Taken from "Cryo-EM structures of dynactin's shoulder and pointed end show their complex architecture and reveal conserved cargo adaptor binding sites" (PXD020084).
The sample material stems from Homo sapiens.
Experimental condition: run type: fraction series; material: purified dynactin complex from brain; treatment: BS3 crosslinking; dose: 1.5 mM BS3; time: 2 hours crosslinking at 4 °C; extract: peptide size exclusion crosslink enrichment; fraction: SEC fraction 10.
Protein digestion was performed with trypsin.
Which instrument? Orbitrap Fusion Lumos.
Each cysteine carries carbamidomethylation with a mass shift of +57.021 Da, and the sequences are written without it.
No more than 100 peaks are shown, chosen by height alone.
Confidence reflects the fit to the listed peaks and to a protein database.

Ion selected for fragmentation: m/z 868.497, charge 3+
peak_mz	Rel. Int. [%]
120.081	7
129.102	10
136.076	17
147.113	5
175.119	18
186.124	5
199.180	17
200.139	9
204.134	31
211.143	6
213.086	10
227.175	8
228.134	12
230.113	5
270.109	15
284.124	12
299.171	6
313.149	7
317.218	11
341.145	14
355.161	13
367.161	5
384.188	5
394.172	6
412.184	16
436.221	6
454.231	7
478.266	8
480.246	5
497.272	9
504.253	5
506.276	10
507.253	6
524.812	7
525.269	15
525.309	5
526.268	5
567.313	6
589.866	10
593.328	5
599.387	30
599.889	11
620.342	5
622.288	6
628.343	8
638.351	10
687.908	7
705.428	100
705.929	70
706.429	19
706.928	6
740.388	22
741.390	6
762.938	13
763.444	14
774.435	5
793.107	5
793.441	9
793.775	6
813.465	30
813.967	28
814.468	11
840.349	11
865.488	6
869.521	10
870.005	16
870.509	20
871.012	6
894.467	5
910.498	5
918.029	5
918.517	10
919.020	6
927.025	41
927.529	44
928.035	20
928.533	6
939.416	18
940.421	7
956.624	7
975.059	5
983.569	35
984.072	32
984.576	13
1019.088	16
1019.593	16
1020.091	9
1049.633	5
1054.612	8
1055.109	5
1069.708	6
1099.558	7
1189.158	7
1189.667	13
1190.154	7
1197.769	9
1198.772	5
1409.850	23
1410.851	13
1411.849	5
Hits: {"NPEILAIAPVLLDALTDPSRKTQK": "probable, 90%"}
Mods: none; Formula: C116H199N31O36; Monoisotopic mass: 2602.4694 Da; Intensity explained: 26%; Bonds covered: 7 of 23; Protein match: Stalled ribosome sensor GCN1 (GCN1, Q92616); Residues: 1571-1594; Protein's organism: Homo sapiens
Peak annotations: y_17^2 iso1 = 927.529; y_17^2 = 927.025; y_18^2 = 983.569; y_18^2 iso1 = 984.072; y_17^2 iso2 = 928.035; y_19^2 iso1 = 1019.593; y_19^2 = 1019.088; b_3 = 341.145; y_18^2 iso2 = 984.576; b_6 = 638.351; y_17-17^2 = 918.517; y_1-18 = 129.102; y_19^2 iso2 = 1020.091; y_14^2 = 793.441; b_4 = 454.231; a_3 = 313.149; b_4-18 = 436.221; y_17^2 iso3 = 928.533; b_5 = 567.313; y_17-17^2 iso1 = 919.020; b_6-18 = 620.342; y_18-17^2 = 975.059; y_1 = 147.113; y_17-18^2 = 918.029